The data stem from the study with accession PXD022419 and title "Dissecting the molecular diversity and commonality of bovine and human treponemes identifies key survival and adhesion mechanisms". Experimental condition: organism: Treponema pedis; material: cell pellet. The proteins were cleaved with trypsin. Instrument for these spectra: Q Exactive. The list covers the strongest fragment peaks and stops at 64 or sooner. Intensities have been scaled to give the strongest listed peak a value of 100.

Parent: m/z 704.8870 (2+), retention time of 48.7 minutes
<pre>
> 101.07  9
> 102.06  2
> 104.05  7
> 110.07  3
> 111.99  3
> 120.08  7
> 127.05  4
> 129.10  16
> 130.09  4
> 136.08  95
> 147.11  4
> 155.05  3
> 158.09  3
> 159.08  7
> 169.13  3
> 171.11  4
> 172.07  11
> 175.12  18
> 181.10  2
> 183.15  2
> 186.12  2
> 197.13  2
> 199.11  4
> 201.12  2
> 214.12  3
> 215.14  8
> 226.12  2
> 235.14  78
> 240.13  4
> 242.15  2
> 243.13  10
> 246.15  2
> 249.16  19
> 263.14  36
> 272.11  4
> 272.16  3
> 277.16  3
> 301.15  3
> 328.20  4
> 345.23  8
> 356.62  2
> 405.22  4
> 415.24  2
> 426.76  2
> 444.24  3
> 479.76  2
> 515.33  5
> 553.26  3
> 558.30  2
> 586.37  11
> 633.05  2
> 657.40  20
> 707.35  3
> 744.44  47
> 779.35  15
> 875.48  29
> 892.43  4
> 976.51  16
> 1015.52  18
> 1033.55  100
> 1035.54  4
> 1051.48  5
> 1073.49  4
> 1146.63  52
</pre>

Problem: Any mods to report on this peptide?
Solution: No, none.

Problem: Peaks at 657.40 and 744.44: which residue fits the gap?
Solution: The observed gap, 87.04, agrees with the residue mass of serine (S), 87.03.

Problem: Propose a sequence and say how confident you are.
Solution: VYIGTMSAAAVGIR
Confidence: 99%

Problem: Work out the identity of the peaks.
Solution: 175.12 -> y1+, 345.23 -> y3+, 515.33 -> y5+, 586.37 -> y6+, 657.40 -> y7+, 744.44 -> y8+, 875.48 -> y9+, 1033.55 -> y11+, 1146.63 -> y12+, 263.14 -> b2+, 158.09 -> y1-NH3+, 328.20 -> y3-NH3+, 479.76 -> y10-H2O++, 235.14 -> a2+, 159.08 -> internal GT, 171.11 -> internal IG, 214.12 -> internal AAA, 242.15 -> internal AAV, 249.16 -> internal YI-CO, 272.16 -> internal IGT, 277.16 -> internal YI, 301.15 -> internal SAAA, 104.05 -> imm. M, 136.08 -> imm. Y

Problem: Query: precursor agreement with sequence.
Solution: m/z (calc) = 704.8845; error = +3.6 ppm.